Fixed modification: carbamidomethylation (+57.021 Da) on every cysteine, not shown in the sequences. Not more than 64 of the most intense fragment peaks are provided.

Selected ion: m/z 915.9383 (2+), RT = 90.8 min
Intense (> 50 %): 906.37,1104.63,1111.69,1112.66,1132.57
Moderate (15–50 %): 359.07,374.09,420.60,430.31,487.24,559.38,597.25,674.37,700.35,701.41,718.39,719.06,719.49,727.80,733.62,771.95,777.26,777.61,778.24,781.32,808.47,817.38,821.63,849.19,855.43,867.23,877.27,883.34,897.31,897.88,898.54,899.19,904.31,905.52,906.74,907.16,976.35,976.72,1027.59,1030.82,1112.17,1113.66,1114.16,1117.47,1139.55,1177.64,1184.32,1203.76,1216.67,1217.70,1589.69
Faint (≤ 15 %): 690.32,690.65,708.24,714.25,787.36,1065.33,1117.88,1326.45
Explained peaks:
559.38  y5
719.49  y6
905.52  y7
976.72  y8
1104.63  y9
1217.70  y10
1589.69  y13
855.43  b7
1112.66  b9
898.54  a8
1113.66  b9 M+1
First choice: LQNEELQAWCAEAIR
Conf.: 99%
Alternative assignments: none found
Calculated mass: 1829.8730 Da | Share of listed intensity explained: 25% | Bond coverage: 7 of 14 | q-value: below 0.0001 | Source protein: RIB43A-like with coiled-coils protein 2 (AB1Y20_023258, A0AB34JCN4) | Organism: Prymnesium parvum | Measured neutral mass: 1829.862 Da

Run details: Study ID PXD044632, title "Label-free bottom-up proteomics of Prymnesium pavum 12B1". Taxon: Prymnesium parvum. Recorded for this sample: strain: 12B1; material: lyophilized cell pellet; extract: tryptic peptides (urea/SDS lysate). The proteins had been digested by trypsin. Measured on Orbitrap Fusion (CID). Fragment masses are of low resolution, good to about 0.5 m/z.